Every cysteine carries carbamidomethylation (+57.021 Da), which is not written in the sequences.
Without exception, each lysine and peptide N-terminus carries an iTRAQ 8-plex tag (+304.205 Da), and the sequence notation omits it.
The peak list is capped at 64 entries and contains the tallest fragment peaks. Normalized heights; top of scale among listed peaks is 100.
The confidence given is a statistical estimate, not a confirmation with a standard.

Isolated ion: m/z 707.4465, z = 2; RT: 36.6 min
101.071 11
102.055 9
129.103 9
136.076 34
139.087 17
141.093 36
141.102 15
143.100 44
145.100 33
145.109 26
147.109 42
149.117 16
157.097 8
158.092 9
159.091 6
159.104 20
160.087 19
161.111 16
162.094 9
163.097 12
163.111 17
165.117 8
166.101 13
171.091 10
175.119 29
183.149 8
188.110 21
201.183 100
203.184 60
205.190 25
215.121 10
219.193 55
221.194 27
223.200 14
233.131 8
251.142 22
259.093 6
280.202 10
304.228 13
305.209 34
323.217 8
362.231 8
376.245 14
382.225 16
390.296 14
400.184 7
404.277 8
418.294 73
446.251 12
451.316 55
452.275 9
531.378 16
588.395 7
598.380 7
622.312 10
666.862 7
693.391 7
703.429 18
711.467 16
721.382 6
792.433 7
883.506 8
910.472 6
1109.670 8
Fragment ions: 305.21: cleaved tag, 390.30: a1, 418.29: b1, 451.32: y1, 531.38: b2, 588.40: b3, 598.38: y2, 703.43: b4, 711.47: y3, 883.51: y5
Likeliest peptide: LIGN[+0.9840]LFK (prob. 0.99)
Elemental formula: C53[13C]14H112N14[15N]2O16 | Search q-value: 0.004 | Protein: Polyribonucleotide nucleotidyltransferase (pnp, B0JYC3) | Organism: Microcystis aeruginosa | Neutral mass: 1412.878 Da | Residues the ladder does not order: none

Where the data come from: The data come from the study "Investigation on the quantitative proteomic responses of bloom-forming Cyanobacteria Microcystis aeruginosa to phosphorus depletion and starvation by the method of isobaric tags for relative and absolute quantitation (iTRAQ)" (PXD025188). Sample species: Microcystis aeruginosa. The study asks how phosphorus limitation changes the proteome of the bloom-forming cyanobacterium Microcystis aeruginosa FACHB-905 and its microcystin production. Cultures were grown for 7 days at 5.4, 0.054 or 0 mg/L phosphorus, and biological replicates were combined in one 8-plex iTRAQ experiment. The runs are the 15 SCX fractions of that single labelled mixture. Experimental condition: strain: FACHB-905; material: cells; medium: BG-11 with varied phosphorus; time: 7 days; mixed conditions: phosphorus 5.4 mg/L (2 replicates), 0.054 mg/L (3 replicates), 0 mg/L (3 replicates); fraction: SCX fraction 6. Proteins were proteolysed with trypsin. MS instrument: Q Exactive HF | fragmentation: HCD.